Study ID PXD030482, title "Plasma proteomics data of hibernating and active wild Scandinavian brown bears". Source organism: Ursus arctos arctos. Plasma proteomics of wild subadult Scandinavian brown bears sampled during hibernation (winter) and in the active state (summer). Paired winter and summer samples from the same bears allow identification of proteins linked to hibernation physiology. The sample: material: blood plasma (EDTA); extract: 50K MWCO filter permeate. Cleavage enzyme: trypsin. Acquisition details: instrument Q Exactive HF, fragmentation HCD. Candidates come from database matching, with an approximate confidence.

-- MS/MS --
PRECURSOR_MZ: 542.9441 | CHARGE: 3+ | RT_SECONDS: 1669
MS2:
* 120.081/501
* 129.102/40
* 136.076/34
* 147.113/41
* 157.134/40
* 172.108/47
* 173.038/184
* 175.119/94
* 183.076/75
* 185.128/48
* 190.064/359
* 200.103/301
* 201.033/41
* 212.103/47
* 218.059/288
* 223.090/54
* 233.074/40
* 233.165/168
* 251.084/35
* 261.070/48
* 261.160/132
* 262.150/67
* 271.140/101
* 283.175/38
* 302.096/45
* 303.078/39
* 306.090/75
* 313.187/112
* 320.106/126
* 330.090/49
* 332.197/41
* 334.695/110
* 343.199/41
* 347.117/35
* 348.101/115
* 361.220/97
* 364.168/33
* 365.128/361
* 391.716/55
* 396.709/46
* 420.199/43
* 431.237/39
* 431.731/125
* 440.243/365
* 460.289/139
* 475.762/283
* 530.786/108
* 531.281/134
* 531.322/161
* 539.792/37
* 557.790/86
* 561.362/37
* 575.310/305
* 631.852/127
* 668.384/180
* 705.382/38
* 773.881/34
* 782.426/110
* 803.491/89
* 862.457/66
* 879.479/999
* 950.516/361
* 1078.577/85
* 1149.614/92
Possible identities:
- NCFLAQAPNHAVVSR, confident
PTMs: none
Calculated mass: 1625.8096 Da
Backbone bonds with an ion: 13 of 14
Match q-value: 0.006
Interpreted peaks: y8 = 879.479, imm(F) = 120.081, y8++ = 440.243, b3 = 365.128, y9 = 950.516, a2 = 190.064, y11++ = 575.310, int(AQ) = 200.103, b2 = 218.059, y9++ = 475.762, y6 = 668.384, int(FL-CO) = 233.165, y5 = 531.322, y4 = 460.289, y10-NH3++ = 531.281, int(FL) = 261.160, y12++ = 631.852, y8-NH3++ = 431.731, b3-NH3 = 348.101, int(LAQ) = 313.187, y6++ = 334.695, y7 = 782.426, y10-H2O++ = 530.786, int(AQA) = 271.140, y3 = 361.220, y1 = 175.119, y11 = 1149.614, y10 = 1078.577, y2 = 262.150, y8-NH3 = 862.457, y7++ = 391.716, int(CF-CO) = 223.090, int(LA) = 185.128, y3-H2O++ = 172.108, int(PN) = 212.103, int(APNH) = 420.199, int(FLA) = 332.197, b2-NH3 = 201.033, int(LA-CO) = 157.134, y8-H2O++ = 431.237, y13++ = 705.382, y10++ = 539.792, b3-H2O = 347.117, int(CF) = 251.084, int(CFL) = 364.168